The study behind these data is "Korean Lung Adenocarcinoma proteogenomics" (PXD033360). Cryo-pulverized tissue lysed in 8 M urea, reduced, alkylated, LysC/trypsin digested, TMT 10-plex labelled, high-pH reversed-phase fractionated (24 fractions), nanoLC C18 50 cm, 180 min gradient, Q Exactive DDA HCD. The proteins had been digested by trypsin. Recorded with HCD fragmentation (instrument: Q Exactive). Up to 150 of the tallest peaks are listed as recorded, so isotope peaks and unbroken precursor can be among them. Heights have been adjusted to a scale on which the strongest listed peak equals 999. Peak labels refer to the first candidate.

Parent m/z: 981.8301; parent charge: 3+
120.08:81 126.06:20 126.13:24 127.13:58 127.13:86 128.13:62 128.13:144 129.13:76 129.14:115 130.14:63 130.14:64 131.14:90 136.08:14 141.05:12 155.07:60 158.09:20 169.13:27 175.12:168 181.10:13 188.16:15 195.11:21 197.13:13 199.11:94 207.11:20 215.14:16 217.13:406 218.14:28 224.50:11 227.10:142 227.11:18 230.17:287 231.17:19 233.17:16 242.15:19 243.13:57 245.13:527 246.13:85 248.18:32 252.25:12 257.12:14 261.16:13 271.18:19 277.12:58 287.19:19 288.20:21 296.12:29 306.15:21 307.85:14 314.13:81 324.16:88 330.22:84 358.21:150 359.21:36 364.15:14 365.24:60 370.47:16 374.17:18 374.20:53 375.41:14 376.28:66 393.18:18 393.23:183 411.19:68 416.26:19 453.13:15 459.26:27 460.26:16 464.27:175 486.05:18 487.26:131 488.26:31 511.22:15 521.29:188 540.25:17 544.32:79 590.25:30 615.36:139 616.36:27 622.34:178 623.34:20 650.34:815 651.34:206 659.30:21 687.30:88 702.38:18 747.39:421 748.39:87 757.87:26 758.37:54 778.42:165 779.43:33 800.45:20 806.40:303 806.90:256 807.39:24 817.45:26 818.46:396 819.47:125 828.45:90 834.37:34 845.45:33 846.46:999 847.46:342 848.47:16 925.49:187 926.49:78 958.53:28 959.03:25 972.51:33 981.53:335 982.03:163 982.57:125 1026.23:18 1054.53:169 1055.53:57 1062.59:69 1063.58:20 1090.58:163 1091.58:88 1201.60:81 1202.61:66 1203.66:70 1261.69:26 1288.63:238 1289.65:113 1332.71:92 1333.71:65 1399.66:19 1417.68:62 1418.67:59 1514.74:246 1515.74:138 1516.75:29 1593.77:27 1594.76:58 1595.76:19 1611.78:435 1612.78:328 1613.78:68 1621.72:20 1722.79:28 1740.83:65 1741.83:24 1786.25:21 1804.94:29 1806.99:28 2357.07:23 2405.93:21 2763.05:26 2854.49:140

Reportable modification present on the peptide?
Yes, the following: a TMT 6/10/11-plex tag on the N-terminus.

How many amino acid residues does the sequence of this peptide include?
It has 23 residues.

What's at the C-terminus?
Arginine, symbol R.

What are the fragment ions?
175.12 -> y1+ +R, 288.20 -> y2+ +L, 416.26 -> y3+ +Q, 544.32 -> y4+ +Q, 615.36 -> y5+ +A, 778.42 -> y6+ +Y, 925.49 -> y7+ +F, 1054.53 -> y8+ +E, 1201.60 -> y9+ +F, 1288.63 -> y10+ +S, 1417.68 -> y11+ +E, 1514.74 -> y12+ +P, 757.87 -> y12++, 1611.78 -> y13+ +P, 806.40 -> y13++, 1740.83 -> y14+ +E, 393.23 -> b1+ +[TMT6plex]-Y, 464.27 -> b2+ +A, 521.29 -> b3+ +G, 650.34 -> b4+ +E, 747.39 -> b5+ +P, 846.46 -> b6+ +V, 1090.58 -> b8+ +PF, 1203.66 -> b9+ +I, 1332.71 -> b10+ +E, 158.09 -> y1-NH3+, 271.18 -> y2-NH3+, 1399.66 -> y11-H2O+, 1593.77 -> y13-H2O+, 1594.76 -> y13-NH3+, 828.45 -> b6-H2O+, 365.24 -> a1+, 622.34 -> a4+, 818.46 -> a6+, 1062.59 -> a8+, 169.13 -> internal PV-CO, 195.11 -> internal PP, 197.13 -> internal PV, 199.11 -> internal EP-CO, 215.14 -> internal IE-CO, 217.13 -> internal PF-CO, 227.10 -> internal EP, 233.17 -> internal FI-CO, 242.15 -> internal QL, 243.13 -> internal IE, 245.13 -> internal PF, 257.12 -> internal QQ, 261.16 -> internal FI, 277.12 -> internal FE, 296.12 -> internal PES-H2O, 306.15 -> internal EPP-H2O, 314.13 -> internal PES, 324.16 -> internal EPP, 358.21 -> internal PFI, 364.15 -> internal ESF, 411.19 -> internal PPES, 487.26 -> internal PFIE, 511.22 -> internal SFEF, 590.25 -> internal PESFE, 687.30 -> internal PPESFE, 120.08 -> immonium F, 136.08 -> immonium Y, 230.17 -> intact tag, 126.13 -> reporter ion, 127.13 -> reporter ion, 127.13 -> reporter ion, 128.13 -> reporter ion, 128.13 -> reporter ion, 129.13 -> reporter ion, 129.14 -> reporter ion, 130.14 -> reporter ion, 130.14 -> reporter ion, 131.14 -> reporter ion, 218.14 -> internal PF-CO M+1, 231.17 -> intact tag M+1, 246.13 -> internal PF M+1, 359.21 -> internal PFI M+1, 488.26 -> internal PFIE M+1, 616.36 -> y5+ M+1, 623.34 -> a4+ M+1, 651.34 -> b4+ M+1, 748.39 -> b5+ M+1, 779.43 -> y6+ M+1, 806.90 -> y13++ M+1, 807.39 -> y13++ M+2, 819.47 -> a6+ M+1, 847.46 -> b6+ M+1, 848.47 -> b6+ M+2, 926.49 -> y7+ M+1, 1055.53 -> y8+ M+1, 1091.58 -> b8+ M+1, 1202.61 -> y9+ M+1, 1289.65 -> y10+ M+1, 1333.71 -> b10+ M+1, 1418.67 -> y11+ M+1, 1515.74 -> y12+ M+1, 1516.75 -> y12+ M+2, 1595.76 -> y13-NH3+ M+1, 1612.78 -> y13+ M+1, 1613.78 -> y13+ M+2, 1741.83 -> y14+ M+1

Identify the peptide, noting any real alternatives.
[TMT6plex]-YAGEPVPFIEPPESFEFYAQQLR
Posterior probability: 0.99

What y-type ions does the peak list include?
y1, y2, y3, y4, y5, y6, y7, y8, y9, y10, y11, y12, y13 and y14.

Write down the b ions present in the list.
b1, b2, b3, b4, b5, b6, b8, b9 and b10.

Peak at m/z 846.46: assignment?
Identity of m/z 846.46: b6+ - the first 6 residues (YAGEPV), charge 1+.

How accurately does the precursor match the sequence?
The error is -0.3 ppm, given a calculated m/z of 981.8304.